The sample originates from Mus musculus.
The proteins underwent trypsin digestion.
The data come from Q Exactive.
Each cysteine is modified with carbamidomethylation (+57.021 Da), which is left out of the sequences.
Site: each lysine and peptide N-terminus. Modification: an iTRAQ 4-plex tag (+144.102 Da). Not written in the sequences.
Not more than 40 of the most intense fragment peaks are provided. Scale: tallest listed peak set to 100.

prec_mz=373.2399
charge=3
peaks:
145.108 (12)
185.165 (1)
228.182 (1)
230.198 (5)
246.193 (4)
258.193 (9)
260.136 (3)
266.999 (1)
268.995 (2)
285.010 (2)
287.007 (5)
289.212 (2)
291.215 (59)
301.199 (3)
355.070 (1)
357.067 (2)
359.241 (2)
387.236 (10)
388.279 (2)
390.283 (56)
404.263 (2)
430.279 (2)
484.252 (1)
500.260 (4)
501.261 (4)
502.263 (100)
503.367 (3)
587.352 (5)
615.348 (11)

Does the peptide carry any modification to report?
None to report.

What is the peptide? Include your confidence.
LEDLIVK
Probability correct: 98%
Close rivals: none close

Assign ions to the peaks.
145.108 = cleaved tag, 230.198 = a(1), 258.193 = b(1), 291.215 = y(1), 359.241 = a(2), 387.236 = b(2), 390.283 = y(2), 484.252 = b(3)-18, 502.263 = b(3), 503.367 = y(3), 587.352 = a(4), 615.348 = b(4)